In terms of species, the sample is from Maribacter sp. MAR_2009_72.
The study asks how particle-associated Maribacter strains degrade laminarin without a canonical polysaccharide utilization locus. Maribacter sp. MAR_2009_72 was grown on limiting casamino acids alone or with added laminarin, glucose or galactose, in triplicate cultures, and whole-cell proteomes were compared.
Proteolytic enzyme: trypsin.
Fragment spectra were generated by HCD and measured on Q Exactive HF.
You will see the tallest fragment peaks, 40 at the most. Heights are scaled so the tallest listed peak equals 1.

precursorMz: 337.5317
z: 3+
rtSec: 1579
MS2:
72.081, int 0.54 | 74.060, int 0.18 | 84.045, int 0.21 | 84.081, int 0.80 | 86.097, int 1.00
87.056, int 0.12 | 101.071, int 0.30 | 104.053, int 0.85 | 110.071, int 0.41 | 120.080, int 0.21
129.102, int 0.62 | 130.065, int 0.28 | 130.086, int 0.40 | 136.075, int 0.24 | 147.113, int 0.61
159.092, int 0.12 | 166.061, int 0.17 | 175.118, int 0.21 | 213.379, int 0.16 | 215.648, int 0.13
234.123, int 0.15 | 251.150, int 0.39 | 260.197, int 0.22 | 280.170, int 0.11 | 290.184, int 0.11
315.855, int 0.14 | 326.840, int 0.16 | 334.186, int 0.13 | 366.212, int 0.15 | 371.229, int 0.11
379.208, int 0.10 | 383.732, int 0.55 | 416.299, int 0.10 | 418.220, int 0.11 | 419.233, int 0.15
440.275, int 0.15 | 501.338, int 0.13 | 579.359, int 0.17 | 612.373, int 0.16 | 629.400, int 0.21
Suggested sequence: MLHQLQIK
Assignment confidence: confident, 99%
Formula: C45H79N13O11S | Error: -1.0 ppm | Bonds covered: 6 of 7 | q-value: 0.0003 | Order taken from the database: L5-Q6
Matched peaks: [(147.113, "y1"), (74.060, "y1(2+)"), (260.197, "y2"), (501.338, "y4"), (629.400, "y5"), (383.732, "y6(2+)"), (440.275, "y7(2+)"), (129.102, "y1-18"), (130.086, "y1-17"), (371.229, "y3-17"), (612.373, "y5-17"), (251.150, "internal LH"), (379.208, "internal LHQ"), (84.045, "immonium Q-17"), (84.081, "immonium K-17"), (86.097, "immonium L/I"), (101.071, "immonium Q"), (104.053, "immonium M"), (110.071, "immonium H")]